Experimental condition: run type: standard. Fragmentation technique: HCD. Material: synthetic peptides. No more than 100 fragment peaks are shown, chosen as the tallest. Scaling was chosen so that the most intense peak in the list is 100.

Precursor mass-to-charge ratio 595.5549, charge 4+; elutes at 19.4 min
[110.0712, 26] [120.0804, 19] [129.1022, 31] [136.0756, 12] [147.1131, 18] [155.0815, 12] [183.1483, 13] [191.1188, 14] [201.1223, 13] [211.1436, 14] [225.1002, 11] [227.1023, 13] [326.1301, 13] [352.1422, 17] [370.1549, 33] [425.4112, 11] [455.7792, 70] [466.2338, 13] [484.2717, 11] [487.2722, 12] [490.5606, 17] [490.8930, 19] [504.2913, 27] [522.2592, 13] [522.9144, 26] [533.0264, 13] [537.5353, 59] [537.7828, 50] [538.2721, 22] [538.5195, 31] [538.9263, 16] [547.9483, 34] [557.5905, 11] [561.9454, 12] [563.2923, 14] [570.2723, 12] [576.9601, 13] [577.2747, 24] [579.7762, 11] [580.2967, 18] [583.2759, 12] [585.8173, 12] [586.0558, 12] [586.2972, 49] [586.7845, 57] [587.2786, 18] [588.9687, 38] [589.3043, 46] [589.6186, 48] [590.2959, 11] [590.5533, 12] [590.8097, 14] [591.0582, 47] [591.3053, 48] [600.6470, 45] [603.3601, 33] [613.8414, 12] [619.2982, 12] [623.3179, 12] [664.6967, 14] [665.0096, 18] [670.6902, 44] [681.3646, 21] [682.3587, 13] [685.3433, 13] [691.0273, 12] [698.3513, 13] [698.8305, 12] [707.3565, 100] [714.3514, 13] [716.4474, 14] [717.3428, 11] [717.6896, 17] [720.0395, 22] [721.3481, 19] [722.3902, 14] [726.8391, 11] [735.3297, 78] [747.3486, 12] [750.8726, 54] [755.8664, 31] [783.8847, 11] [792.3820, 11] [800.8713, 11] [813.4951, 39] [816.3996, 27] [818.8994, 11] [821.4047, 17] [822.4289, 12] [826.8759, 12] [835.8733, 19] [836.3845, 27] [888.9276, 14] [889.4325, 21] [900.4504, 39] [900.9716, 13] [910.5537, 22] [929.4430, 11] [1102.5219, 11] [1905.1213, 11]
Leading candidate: MTHPLPHDSHTSGAPPLVNKSR
Estimated confidence: fairly high
Other possibilities: none found
Mods: none; Calculated mass: 2378.1913 Da; Precursor error: -0.4 ppm; Share of listed intensity explained: 39%; Residues the ladder does not order: M1-T2, P4-L5, P6-D8, S9-H10, T11-A14, N19-R22
Fragment matches:
- 110.0712: immonium H
- 225.1002: b4-H2O^2+
- 352.1422: b3-H2O
- 370.1549: b3
- 455.7792: y8^2+
- 484.2717: y14^3+
- 490.5606: b14^3+
- 490.8930: b14^3+ iso1
- 504.2913: y4
- 522.9144: b15^3+
- 537.5353: y20^4+
- 537.7828: y20^4+ iso1
- 577.2747: b10^2+
- 580.2967: b5
- 591.0582: precursor-H2O^4+
- 591.3053: precursor-NH3^4+
- 600.6470: y17^3+
- 603.3601: y5
- 613.8414: y12^2+
- 670.6902: y19^3+
- 716.4474: y6
- 735.3297: b14^2+
- 813.4951: y7
- 888.9276: b17^2+
- 889.4325: b17^2+ iso1
- 900.4504: y17^2+
- 910.5537: y8
- 929.4430: b8